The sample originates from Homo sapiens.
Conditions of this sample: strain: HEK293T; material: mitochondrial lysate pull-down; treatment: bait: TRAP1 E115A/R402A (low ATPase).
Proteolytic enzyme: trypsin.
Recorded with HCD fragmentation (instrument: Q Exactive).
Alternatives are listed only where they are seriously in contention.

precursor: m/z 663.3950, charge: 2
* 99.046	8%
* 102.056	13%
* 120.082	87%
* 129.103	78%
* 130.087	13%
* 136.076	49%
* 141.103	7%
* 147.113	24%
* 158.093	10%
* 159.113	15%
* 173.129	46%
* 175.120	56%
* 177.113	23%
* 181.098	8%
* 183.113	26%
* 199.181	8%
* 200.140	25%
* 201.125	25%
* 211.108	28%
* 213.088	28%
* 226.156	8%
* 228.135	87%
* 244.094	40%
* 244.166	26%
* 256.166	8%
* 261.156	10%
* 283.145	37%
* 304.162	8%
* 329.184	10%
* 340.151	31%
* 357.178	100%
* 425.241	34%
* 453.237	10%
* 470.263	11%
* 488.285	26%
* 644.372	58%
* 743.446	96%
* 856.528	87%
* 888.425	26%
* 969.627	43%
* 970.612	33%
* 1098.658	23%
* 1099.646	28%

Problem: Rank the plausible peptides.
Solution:
  LNELLVK(+27.99)ALER | fairly confident

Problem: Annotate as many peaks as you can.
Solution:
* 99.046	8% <?>
* 102.056	13% <E immonium>
* 120.082	87% <?>
* 129.103	78% <?>
* 130.087	13% <?>
* 136.076	49% <?>
* 141.103	7% <?>
* 147.113	24% <?>
* 158.093	10% <y1-NH3>
* 159.113	15% <?>
* 173.129	46% <?>
* 175.120	56% <y1>
* 177.113	23% <?>
* 181.098	8% <?>
* 183.113	26% <?>
* 199.181	8% <?>
* 200.140	25% <a2>
* 201.125	25% <?>
* 211.108	28% <b2-NH3>
* 213.088	28% <?>
* 226.156	8% <?>
* 228.135	87% <b2>
* 244.094	40% <internal NE>
* 244.166	26% <?>
* 256.166	8% <internal VK(+27.99)>
* 261.156	10% <?>
* 283.145	37% <?>
* 304.162	8% <y2>
* 329.184	10% <a3>
* 340.151	31% <b3-NH3>
* 357.178	100% <b3>
* 425.241	34% <?>
* 453.237	10% <b4-NH3>
* 470.263	11% <b4>
* 488.285	26% <y4>
* 644.372	58% <y5>
* 743.446	96% <y6>
* 856.528	87% <y7>
* 888.425	26% <?>
* 969.627	43% <?>
* 970.612	33% <?>
* 1098.658	23% <y9>
* 1099.646	28% <?>

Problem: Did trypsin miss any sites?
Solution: No missed cleavages.

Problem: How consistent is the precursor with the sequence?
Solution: From the calculated m/z, 663.3930, an error of +3.0 ppm follows.

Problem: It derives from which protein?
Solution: Heat shock protein 75 kDa, mitochondrial (TRAP1, Q12931), residues 693 to 703.

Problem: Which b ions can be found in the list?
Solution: b2, b3 and b4.